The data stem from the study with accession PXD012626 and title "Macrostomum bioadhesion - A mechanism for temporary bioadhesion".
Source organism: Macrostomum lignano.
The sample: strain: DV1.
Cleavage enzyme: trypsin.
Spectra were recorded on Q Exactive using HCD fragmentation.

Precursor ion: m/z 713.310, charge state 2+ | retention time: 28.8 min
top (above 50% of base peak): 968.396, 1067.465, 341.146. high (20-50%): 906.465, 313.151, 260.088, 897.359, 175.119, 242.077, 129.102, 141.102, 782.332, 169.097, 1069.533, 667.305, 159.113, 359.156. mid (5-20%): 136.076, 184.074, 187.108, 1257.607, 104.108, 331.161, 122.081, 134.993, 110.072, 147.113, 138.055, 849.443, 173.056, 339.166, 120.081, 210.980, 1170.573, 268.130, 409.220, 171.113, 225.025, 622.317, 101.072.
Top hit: GDSVVADDEEYAR
Estimated probability: 99%
Close rivals: none close
Modifications: none; Formula: C58H88N16O26; Theoretical neutral mass: 1424.6056 Da; Intensity explained: 59%; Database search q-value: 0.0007; Measured neutral mass: 1424.605 Da; Order taken from the database: G1-D2, Y11-A12
Peak labels: 136.08 [imm. Y], 159.11 [internal-SV-CO], 169.10 [internal-SV-H2O], 171.11 [internal-VA], 173.06 [b_2+], 175.12 [y_1+], 187.11 [internal-SV], 242.08 [b_3-H2O+], 260.09 [b_3+], 331.16 [a_4+], 341.15 [b_4-H2O+], 359.16 [b_4+], 409.22 [y_3+], 667.31 [y_5+], 782.33 [y_6+], 897.36 [y_7+], 968.40 [y_8+], 1067.47 [y_9+]